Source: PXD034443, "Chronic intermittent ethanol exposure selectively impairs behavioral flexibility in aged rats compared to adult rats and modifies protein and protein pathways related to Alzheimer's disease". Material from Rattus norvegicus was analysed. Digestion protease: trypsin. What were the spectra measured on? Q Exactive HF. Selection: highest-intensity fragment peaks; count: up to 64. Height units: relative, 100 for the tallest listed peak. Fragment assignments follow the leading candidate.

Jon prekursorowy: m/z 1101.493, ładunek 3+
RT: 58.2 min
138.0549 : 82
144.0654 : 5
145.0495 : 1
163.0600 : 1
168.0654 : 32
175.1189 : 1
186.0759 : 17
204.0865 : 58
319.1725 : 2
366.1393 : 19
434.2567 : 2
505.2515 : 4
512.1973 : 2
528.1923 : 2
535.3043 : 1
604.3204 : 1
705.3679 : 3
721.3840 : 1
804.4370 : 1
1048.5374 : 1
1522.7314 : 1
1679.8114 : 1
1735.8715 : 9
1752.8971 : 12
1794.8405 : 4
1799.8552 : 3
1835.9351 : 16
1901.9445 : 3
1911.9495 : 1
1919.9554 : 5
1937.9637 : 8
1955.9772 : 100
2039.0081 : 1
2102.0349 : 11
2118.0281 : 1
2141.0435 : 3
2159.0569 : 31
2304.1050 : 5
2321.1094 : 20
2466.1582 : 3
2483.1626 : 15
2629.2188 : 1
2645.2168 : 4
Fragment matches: 138.0549 ox HexNAc fragment | 144.0654 ox HexNAc fragment | 168.0654 ox HexNAc-2H2O | 175.1189 y1 | 186.0759 ox HexNAc-H2O | 204.0865 ox HexNAc | 319.1725 y3 | 366.1393 ox HexHexNAc | 434.2567 b1 | 505.2515 y4 | 512.1973 ox HexHexNAcFuc | 528.1923 ox Hex2HexNAc | 535.3043 b2 | 604.3204 y5 | 705.3679 y6 | 721.3840 b3 | 804.4370 y7 | 1048.5374 b6 | 1752.8971 Y0 | 1955.9772 Y1 | 2102.0349 Y1+Fuc | 2159.0569 Y2 | 2321.1094 Y3 | 2483.1626 Y4 | 2645.2168 Y5
Shortlist:
1. [TMTpro]-ETWNNVTVWGSR with an N-glycan of about 1550 Da, composition not settled: high
Precursor neutral mass: 3301.457 Da